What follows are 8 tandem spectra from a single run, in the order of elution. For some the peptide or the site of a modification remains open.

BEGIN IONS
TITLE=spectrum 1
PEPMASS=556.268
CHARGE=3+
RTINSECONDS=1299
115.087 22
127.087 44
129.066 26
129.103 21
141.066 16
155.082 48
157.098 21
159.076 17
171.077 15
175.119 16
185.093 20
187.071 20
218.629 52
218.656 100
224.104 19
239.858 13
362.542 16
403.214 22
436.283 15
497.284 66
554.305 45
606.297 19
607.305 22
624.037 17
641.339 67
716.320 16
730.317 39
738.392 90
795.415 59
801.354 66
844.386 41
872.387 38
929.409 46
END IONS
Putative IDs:
* SGDRGEAGAAGPSGPAGPR | 90%
Labelled peaks:
y8 738.392
y7 641.339
y5 497.284
b9 801.354
y9 795.415
internal GP 155.082
b11 929.409
y6 554.305
internal GP-CO 127.087
b8 730.317
b10 872.387
internal AG 129.066
internal PS-CO 157.098
internal GE 187.071
internal PS 185.093
internal GE-CO 159.076
y1 175.119

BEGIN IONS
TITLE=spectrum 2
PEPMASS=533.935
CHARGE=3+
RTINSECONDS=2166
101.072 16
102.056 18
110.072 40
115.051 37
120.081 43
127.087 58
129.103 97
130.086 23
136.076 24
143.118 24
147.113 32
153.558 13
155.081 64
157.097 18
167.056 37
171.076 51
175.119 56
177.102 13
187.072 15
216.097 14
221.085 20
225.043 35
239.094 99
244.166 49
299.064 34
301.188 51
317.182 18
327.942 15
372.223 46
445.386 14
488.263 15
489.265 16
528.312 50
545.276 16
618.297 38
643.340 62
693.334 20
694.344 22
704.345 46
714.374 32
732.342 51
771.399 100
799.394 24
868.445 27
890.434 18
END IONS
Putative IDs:
* GGP(ox)GSRGFPGADGVAGPK | 65%
Labelled peaks:
y9 771.399
y1-H2O 129.103
y7 643.340
y3 301.188
b8 732.342
y6 528.312
y2 244.166
y4 372.223
a8 704.345
imm. F 120.081
internal P(ox)GSRGF 618.297
b2 115.051
y8 714.374
y1 147.113
y10 868.445
y1-NH3 130.086

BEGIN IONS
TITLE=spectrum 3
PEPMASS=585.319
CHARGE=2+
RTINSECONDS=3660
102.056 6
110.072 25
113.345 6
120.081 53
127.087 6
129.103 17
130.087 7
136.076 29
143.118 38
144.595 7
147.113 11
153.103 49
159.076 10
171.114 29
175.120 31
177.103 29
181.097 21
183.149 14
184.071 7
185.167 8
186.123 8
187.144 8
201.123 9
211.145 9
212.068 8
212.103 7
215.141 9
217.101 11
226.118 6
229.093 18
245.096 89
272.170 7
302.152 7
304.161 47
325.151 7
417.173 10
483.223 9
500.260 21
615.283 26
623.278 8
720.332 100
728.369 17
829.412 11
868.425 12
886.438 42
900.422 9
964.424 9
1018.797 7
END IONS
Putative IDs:
* GLLGTLN(deam)NNPR | 95%
Labelled peaks:
b2-H2O 153.103
y8 886.438
a2 143.118
y1 175.120
b2 171.114
y5 615.283
y4 500.260
y6 728.369
y8-H2O 868.425
y7 829.412
y4-NH3 483.223
y2 272.170

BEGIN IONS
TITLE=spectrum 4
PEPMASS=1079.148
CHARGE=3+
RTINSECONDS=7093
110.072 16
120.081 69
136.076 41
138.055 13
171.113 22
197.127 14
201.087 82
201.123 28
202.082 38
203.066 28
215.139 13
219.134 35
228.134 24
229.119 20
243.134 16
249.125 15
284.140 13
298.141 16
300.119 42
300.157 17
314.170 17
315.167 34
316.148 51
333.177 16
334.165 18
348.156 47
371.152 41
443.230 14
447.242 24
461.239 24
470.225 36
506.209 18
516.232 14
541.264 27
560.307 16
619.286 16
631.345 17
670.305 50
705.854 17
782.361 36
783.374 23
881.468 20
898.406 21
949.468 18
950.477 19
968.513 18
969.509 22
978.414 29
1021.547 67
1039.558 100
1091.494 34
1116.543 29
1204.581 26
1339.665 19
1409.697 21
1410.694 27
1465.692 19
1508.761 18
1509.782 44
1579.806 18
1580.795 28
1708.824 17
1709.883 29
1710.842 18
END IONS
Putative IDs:
* RDPETDTYILFNPWC(cam)EEDAVYLDDEK with an M+2 precursor | 90%
Labelled peaks:
imm. F 120.081
imm. Y 136.076
y6 782.361
b9 1091.494
b8 978.414
b10 1204.581
b12 1465.692
y4 506.209
y5 619.286

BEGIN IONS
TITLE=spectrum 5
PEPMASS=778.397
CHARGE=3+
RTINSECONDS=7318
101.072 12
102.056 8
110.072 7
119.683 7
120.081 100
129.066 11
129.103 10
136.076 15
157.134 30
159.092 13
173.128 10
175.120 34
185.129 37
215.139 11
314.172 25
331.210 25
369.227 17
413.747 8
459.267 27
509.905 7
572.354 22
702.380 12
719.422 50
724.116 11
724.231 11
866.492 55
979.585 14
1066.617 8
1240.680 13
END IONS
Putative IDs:
* ALELQFGM(ox)N(deam)ASSSLFFLQGVR with an M+1 precursor | 60%
* ALELQFGM(ox)NASSSLFFLQGVR with an M+2 precursor | 20%
* ALELQ(deam)FGM(ox)NASSSLFFLQGVR with an M+1 precursor | 5%
Either deamidation, or the instrument picked a heavier isotope.
Labelled peaks (first sequence):
imm. F 120.081
y7 866.492
y6 719.422
b2 185.129
y1 175.120
a2 157.134
y4 459.267
b3 314.172
y3 331.210
y5 572.354
y8 979.585
y11 1240.680
imm. Q 101.072
b6 702.380
y9 1066.617
imm. E 102.056

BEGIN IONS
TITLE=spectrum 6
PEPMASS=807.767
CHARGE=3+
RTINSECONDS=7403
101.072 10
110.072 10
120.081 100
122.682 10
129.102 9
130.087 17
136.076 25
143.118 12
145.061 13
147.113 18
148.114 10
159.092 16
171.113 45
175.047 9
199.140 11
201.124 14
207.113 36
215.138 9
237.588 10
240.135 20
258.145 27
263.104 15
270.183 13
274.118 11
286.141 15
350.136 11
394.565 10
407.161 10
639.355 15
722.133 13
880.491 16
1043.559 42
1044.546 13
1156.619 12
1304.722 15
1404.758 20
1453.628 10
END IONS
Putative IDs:
* LGSFDGLVN(deam)LTFIYLQHNQLK | 85%
Labelled peaks:
imm. F 120.081
b2 171.113
y8 1043.559
b3 258.145
imm. Y 136.076
b3-H2O 240.135
y11 1404.758
y1 147.113
y1-NH3 130.087
y7 880.491
internal FD 263.104
y5 639.355
internal DGL 286.141
internal GLV 270.183
internal GS 145.061
a2 143.118
internal SFD 350.136
imm. H 110.072
imm. Q 101.072
internal LT 215.138
y1-H2O 129.102

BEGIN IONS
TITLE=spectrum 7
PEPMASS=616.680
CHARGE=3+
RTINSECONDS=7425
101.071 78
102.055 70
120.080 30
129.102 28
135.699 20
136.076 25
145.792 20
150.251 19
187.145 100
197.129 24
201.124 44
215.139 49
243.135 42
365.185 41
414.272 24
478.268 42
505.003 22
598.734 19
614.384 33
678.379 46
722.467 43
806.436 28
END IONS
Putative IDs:
* TLQTLEIELQSLLAM(ox)K with an M+1 precursor | 90%
Labelled peaks:
a2 187.145
imm. Q 101.071
imm. E 102.055
b2 215.139
y6 678.379
y4 478.268
y3 365.185
y6-CH4SO 614.384
y1-H2O 129.102
y7 806.436
y4-CH4SO 414.272
b2-H2O 197.129

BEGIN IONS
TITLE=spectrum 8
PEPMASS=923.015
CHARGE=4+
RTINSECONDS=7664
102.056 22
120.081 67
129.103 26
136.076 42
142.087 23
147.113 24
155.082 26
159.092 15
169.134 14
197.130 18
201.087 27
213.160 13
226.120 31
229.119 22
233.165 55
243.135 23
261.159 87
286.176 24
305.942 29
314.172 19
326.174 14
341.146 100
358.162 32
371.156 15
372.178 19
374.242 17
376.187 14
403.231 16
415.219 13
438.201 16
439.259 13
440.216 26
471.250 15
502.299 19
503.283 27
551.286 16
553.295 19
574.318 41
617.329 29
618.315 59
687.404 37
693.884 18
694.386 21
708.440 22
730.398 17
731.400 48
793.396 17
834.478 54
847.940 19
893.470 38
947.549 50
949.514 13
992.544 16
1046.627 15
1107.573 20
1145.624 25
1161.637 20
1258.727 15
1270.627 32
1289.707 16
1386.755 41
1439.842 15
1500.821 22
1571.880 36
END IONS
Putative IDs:
* LFVEEIPVEIIRPPQDILEAPGADVIFLAELNK with an M+1 precursor | 90%
Labelled peaks:
internal PQD 341.146
b2 261.159
imm. F 120.081
b5 618.315
a2 233.165
y7 834.478
y8 947.549
b6 731.400
y5 574.318
y13 1386.755
y6 687.404
internal VEE 358.162
internal APG 226.120
y4 503.283
y1-H2O 129.103
internal PGADV 440.216
y1 147.113
y4-H2O++ 243.135
imm. E 102.056
internal PVEIIR 708.440
y13++ iso1 694.386
y10 1161.637
internal EEI 372.178
internal PGADVI 553.295
internal LEA 314.172
y13++ 693.884
y3 374.242
internal PPQDI 551.286
y12 1289.707
internal PPQD 438.201
y9 1046.627
internal PVE 326.174
internal FVE 376.187

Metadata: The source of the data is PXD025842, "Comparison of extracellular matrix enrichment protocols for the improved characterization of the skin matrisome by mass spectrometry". The origin of the sample is Mus musculus. Sample conditions: material: back skin; extract: enzymatic decellularization (phospholipase A2). Protein cleavage by trypsin. Spectra from Q Exactive HF.